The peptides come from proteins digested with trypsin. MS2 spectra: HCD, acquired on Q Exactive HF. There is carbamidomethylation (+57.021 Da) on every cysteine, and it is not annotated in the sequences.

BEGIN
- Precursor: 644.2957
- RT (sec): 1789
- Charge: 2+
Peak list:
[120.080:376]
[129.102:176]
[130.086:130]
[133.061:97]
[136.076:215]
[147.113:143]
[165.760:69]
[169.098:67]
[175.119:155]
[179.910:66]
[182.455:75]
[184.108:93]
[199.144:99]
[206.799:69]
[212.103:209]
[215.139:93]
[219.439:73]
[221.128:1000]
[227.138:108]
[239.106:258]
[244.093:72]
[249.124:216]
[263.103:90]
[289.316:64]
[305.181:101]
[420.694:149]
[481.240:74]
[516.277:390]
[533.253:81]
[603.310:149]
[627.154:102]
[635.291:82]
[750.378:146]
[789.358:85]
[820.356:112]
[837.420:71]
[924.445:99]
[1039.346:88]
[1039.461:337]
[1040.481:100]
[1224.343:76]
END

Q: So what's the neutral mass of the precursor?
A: The m/z less the proton mass (1.00728), all multiplied by 2, is 1286.577 Da.

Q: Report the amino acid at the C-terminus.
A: Lysine [K].

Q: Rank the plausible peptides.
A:
  TFDSSFSPNTGK (0.99)

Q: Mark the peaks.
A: imm. F 120.080, y1-18 129.102, y1-17 130.086, y1 147.113, int(PN-28) 184.108, int(PN) 212.103, a2 221.128, b2 249.124, int(FD) 263.103, y3 305.181, y5 516.277, y6 603.310, prec-18^2 635.291, y7 750.378, y8 837.420, y9 924.445, y10 1039.461

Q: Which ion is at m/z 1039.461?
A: The identity of the m/z 1039.461 peak is y10: the last 10 residues (DSSFSPNTGK), charge 1+.

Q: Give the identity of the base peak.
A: m/z 221.128 is assigned as a2, that is, the first 2 residues (TF), charge 1+, minus CO.

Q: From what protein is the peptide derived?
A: Non-selective voltage-gated ion channel VDAC1 (VDAC1, P21796), residues 98 to 109.

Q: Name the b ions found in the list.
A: b2.